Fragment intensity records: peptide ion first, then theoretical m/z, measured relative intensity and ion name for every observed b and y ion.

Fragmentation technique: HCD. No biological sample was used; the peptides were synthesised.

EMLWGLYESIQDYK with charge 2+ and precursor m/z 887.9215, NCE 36
147.113 | 210 <y1+>; 261.090 | 999 <b2+>; 310.176 | 460 <y2+>; 374.174 | 160 <b3+>; 425.203 | 190 <y3+>; 553.262 | 290 <y4+>; 617.275 | 50 <b5+>; 666.346 | 70 <y5+>
753.378 | 310 <y6+>; 882.420 | 280 <y7+>; 1045.484 | 300 <y8+>; 1215.589 | 270 <y10+>

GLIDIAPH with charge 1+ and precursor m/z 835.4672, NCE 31
156.077 | 350 <y1+>; 171.113 | 70 <b2+>; 253.130 | 999 <y2+>; 284.197 | 50 <b3+>; 324.167 | 180 <y3+>; 399.224 | 240 <b4+>; 437.251 | 60 <y4+>; 512.308 | 60 <b5+>
552.278 | 30 <y5+>; 583.345 | 20 <b6+>; 665.362 | 20 <y6+>

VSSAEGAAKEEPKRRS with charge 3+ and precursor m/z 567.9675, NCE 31
187.108 | 160 <b2+>; 274.140 | 20 <b3+>; 322.204 | 40 <y5++>; 345.177 | 20 <b4+>; 386.725 | 30 <y6++>; 550.812 | 60 <y9++>; 586.331 | 40 <y10++>; 614.841 | 440 <y11++>
679.363 | 400 <y12++>; 714.881 | 310 <y13++>; 758.397 | 999 <y14++>; 801.913 | 879 <y15++>

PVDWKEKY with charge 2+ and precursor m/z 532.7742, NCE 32
182.081 | 589 <y1+>; 197.128 | 490 <b2+>; 310.176 | 350 <y2+>; 312.155 | 490 <b3+>; 377.200 | 60 <y5++>; 434.714 | 40 <y6++>; 439.219 | 170 <y3+>; 442.237 | 260 <b7++>
484.248 | 80 <y7++>; 498.235 | 80 <b4+>; 567.314 | 280 <y4+>; 626.330 | 50 <b5+>; 753.393 | 420 <y5+>; 755.372 | 110 <b6+>; 868.420 | 999 <y6+>; 883.467 | 70 <b7+>
967.488 | 400 <y7+>

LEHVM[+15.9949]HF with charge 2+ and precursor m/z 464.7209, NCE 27
166.086 | 160 <y1+>; 243.134 | 200 <b2+>; 303.145 | 160 <y2+>; 343.658 | 999 <y5++>; 380.193 | 220 <b3+>; 382.181 | 190 <b6++>; 408.179 | 200 <y6++>; 450.181 | 130 <y3+>
479.261 | 50 <b4+>; 549.249 | 200 <y4+>; 626.297 | 70 <b5+>; 686.308 | 400 <y5+>; 763.356 | 120 <b6+>; 815.350 | 70 <y6+>

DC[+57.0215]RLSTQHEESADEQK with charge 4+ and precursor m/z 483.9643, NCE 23
216.587 | 62 <b3++>; 260.124 | 187 <y4++>; 273.129 | 62 <b4++>; 275.171 | 125 <y2+>; 316.645 | 312 <b5++>; 376.501 | 125 <b9+++>; 404.214 | 187 <y3+>; 419.516 | 187 <b10+++>
432.166 | 250 <b3+>; 434.525 | 62 <y11+++>; 448.526 | 250 <b11+++>; 499.727 | 62 <b8++>; 510.548 | 125 <b13+++>; 519.241 | 999 <y4+>; 536.731 | 125 <y9++>; 545.250 | 125 <b4+>
553.264 | 437 <y14+++>; 564.249 | 62 <b9++>; 590.278 | 250 <y5+>; 600.760 | 125 <y10++>; 606.608 | 187 <y15+++>; 628.770 | 375 <b10++>; 651.284 | 812 <y11++>; 672.286 | 874 <b11++>
677.310 | 250 <y6+>; 694.800 | 624 <y12++>; 707.804 | 187 <b12++>; 765.318 | 187 <b13++>; 806.353 | 62 <y7+>

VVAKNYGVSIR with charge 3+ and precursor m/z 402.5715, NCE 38
175.119 | 539 <y1+>; 199.144 | 140 <b2+>; 288.203 | 110 <y2+>; 375.235 | 539 <y3+>; 468.767 | 50 <y8++>; 474.303 | 170 <y4+>; 504.285 | 10 <y9++>; 512.319 | 20 <b5+>
531.325 | 679 <y5+>; 694.388 | 609 <y6+>; 808.431 | 999 <y7+>; 936.526 | 80 <y8+>; 1007.563 | 20 <y9+>

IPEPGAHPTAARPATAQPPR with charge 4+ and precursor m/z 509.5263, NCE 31
211.144 | 20 <b2+>; 335.188 | 20 <y6++>; 340.187 | 10 <b3+>; 369.224 | 20 <y3+>; 445.249 | 120 <y13+++>; 490.936 | 30 <y14+++>; 497.283 | 20 <y4+>; 533.622 | 20 <y16+++>
565.973 | 999 <y17+++>; 568.320 | 40 <y5+>; 608.987 | 50 <y18+++>; 618.844 | 60 <y12++>; 641.338 | 150 <y19+++>; 667.370 | 340 <y13++>; 702.357 | 10 <b7+>; 735.900 | 40 <y14++>
799.929 | 20 <y16++>; 837.458 | 10 <y8+>; 848.456 | 160 <y17++>; 912.977 | 10 <y18++>

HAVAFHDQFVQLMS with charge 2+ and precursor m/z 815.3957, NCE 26
209.103 | 50 <b2+>; 237.090 | 40 <y2+>; 308.172 | 30 <b3+>; 350.174 | 20 <y3+>; 453.714 | 30 <b8++>; 478.233 | 40 <y4+>; 526.277 | 20 <b5+>; 527.249 | 130 <b9++>
576.783 | 210 <b10++>; 640.812 | 999 <b11++>; 663.336 | 50 <b6+>; 697.354 | 589 <b12++>; 762.874 | 110 <b13++>; 906.422 | 30 <b8+>; 1053.490 | 50 <b9+>; 1152.558 | 130 <b10+>
1280.617 | 60 <b11+>